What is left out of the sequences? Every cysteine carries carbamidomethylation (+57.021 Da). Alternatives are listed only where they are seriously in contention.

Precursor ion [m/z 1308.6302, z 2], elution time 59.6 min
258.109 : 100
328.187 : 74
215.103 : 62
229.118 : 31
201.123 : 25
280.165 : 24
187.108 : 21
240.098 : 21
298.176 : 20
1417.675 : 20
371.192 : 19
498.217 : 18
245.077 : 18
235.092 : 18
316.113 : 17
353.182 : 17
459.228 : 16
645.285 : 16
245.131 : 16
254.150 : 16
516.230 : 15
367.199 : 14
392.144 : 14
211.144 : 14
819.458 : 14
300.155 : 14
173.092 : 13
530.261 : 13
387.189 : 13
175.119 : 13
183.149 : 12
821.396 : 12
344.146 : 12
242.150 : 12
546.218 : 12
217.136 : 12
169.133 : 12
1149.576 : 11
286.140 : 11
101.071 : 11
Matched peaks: 235.092 -> y2, 173.092 -> b2, 387.189 -> b4, 516.230 -> b5, 254.150 -> b3-H2O, 498.217 -> b5-H2O, 645.285 -> b6-H2O, 101.071 -> Imm-Q
Putative peptide: ATVDEFPLCVHLVSNELEQLSSE [60%]; another sequence or form [40%]
Observed mass: 2615.246 Da

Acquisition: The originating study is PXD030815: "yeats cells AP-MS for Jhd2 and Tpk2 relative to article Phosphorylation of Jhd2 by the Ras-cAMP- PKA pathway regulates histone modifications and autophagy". The sample was sourced from Saccharomyces cerevisiae. The peptides result from digestion with trypsin. Spectra from Q Exactive HF, fragmentation method HCD.